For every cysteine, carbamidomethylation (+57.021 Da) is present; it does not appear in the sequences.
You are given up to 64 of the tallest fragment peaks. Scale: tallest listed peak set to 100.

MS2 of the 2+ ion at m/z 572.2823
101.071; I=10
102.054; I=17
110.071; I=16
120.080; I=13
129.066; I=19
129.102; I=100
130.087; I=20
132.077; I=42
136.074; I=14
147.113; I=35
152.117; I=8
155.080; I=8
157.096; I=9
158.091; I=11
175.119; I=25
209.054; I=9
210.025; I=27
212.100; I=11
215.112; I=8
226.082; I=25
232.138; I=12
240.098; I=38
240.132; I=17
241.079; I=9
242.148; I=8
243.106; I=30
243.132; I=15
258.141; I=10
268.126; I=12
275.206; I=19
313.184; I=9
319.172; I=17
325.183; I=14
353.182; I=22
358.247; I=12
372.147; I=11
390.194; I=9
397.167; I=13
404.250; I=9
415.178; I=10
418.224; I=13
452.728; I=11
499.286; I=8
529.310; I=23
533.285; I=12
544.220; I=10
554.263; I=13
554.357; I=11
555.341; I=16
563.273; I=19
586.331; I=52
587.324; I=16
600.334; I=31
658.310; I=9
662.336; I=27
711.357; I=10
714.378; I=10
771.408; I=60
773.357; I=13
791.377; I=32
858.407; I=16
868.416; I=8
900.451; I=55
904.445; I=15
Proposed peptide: [Gln->pyro-Glu]-QQLEEEEKK [95%]
Modifications: cyclisation to pyroglutamate on the N-terminus
Elemental formula: C48H78N12O20
Monoisotopic mass: 1142.5455 Da
Intensity explained: 34%
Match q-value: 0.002
From protein: Ceramide kinase (Cerk, Q8K4Q7)
Position in protein: 359-367
Species: Mus musculus
Residues the ladder does not order: Q1-Q2
Fragment matches:
147.113: y1 +K
275.206: y2 +K
404.250: y3 +E
533.285: y4 +E
662.336: y5 +E
791.377: y6 +E
452.728: y7++ +L
240.098: b2 +[Gln->pyro-Glu]-QQ
353.182: b3 +L
129.102: y1-H2O
130.087: y1-NH3
258.141: y4-H2O++
773.357: y6-H2O
212.100: a2
325.183: a3
563.273: precursor-H2O++
101.071: imm(Q)
102.054: imm(E)
Further peaks fit a co-eluting peptide: NQEGQGPLSGR, charge 2, m/z 571.78; its peaks: y1 175.119, y3 319.172, y5 529.310, y6 586.331, y8 771.408, y9 900.451

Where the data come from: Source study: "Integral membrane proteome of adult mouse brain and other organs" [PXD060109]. The sample originates from Mus musculus. Experimental condition: genotype: wild type; material: spleen; extract: integral membrane fraction (carbonate-extracted); time: adult. The peptides result from digestion with trypsin.